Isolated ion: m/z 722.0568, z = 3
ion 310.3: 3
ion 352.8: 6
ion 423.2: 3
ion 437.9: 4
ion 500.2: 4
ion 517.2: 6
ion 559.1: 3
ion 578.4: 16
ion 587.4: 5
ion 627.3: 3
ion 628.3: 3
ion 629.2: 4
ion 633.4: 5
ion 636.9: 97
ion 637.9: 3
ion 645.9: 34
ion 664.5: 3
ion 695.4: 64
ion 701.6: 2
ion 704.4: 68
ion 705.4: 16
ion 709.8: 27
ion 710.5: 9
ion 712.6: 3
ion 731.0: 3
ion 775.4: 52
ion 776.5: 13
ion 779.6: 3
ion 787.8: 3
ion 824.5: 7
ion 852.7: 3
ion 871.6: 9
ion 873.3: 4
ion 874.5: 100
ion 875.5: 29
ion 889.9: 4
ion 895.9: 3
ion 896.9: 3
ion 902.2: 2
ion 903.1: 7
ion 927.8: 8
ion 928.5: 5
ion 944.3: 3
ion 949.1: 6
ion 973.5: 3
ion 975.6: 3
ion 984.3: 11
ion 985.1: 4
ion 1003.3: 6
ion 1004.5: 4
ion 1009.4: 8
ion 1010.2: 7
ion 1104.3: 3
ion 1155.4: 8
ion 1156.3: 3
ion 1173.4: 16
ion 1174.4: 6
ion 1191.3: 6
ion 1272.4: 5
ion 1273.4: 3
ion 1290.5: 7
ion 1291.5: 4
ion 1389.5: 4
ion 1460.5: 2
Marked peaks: 423.2 y3; 437.9 y8++; 500.2 b5-NH3; 517.2 b5; 628.3 b6-H2O; 636.9 b12-H2O++; 645.9 b12++; 695.4 b13++; 704.4 y6; 705.4 y6 M+1; 731.0 b14++; 775.4 y7; 776.5 y7 M+1; 824.5 y15++; 871.6 b17++; 873.3 b8-NH3; 874.5 y8; 875.5 y8 M+1; 927.8 b18++; 973.5 y9; 1003.3 b9; 1009.4 b19++; 1104.3 b10; 1173.4 b11-H2O; 1174.4 b11-H2O M+1; 1290.5 b12; 1291.5 b12 M+1; 1389.5 b13; 1460.5 b14
Proposed peptides: {"GVFNVEDEITSVVAPAILYK": "99%"}
Mods: none
Elemental formula: C100H158N22O31
Mass error: +1.0 ppm
Intensity explained: 76%
Bond coverage: 10 of 19
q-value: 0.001
Observed mass: 2163.149 Da

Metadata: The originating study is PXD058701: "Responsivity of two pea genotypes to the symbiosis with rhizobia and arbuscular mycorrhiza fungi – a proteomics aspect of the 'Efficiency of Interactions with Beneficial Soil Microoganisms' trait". Organism: Lathyrus oleraceus. Experimental condition: strain: k-8274 (cv. Vendevil, highly responsive); material: root; treatment: Rhizobium leguminosarum bv. viciae RCAM 1026 + arbuscular mycorrhizal fungi; time: 4 weeks growth; medium: non-sterile soil. Protein digestion was performed with trypsin. The peptide ions were fragmented by CID; the mass spectrometer was LTQ Orbitrap. Fragment masses are of low resolution, good to about 0.5 m/z.